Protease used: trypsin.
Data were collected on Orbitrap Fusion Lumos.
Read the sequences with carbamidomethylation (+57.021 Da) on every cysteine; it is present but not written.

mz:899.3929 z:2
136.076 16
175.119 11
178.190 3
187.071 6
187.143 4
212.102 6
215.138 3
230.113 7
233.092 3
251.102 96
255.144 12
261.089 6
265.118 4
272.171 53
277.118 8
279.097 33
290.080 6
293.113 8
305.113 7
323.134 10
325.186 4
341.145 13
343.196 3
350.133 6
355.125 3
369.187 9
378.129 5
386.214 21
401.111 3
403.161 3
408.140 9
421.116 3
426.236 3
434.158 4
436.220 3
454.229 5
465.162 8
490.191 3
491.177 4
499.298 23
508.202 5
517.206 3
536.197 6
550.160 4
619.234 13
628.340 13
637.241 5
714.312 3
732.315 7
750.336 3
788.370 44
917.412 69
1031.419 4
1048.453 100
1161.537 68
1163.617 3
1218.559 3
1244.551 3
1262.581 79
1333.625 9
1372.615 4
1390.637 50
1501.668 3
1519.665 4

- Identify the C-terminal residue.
  Arginine, symbol R.

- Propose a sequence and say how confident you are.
  DYEGATLMECELNPR (very strong)

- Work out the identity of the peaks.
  {"imm(Y)": 136.076, "y1": 175.119, "internal EG": 187.071, "internal TL-CO": 187.143, "internal NP": 212.102, "internal TL": 215.138, "internal GAT": 230.113, "a2": 251.102, "y2-NH3": 255.144, "b2-H2O": 261.089, "internal YE-CO": 265.118, "y2": 272.171, "b2": 279.097, "internal EC": 290.080, "internal YE": 293.113, "internal LNP": 325.186, "internal GATL": 343.196, "internal YEG": 350.133, "y3-NH3": 369.187, "y3": 386.214, "internal CEL": 403.161, "b3": 408.140, "internal ELNP": 454.229, "b4": 465.162, "y4": 499.298, "a5": 508.202, "internal CELN": 517.206, "b5": 536.197, "internal MECE": 550.160, "b6-H2O": 619.234, "y5": 628.340, "b6": 637.241, "b7-H2O": 732.315, "b7": 750.336, "y6": 788.370, "y7": 917.412, "y8-NH3": 1031.419, "y8": 1048.453, "y9": 1161.537, "y10": 1262.581, "y11": 1333.625, "y12": 1390.637, "y13-H2O": 1501.668}

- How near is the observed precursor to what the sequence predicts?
  Since the calculated m/z is 899.3927, the error works out to +0.2 ppm.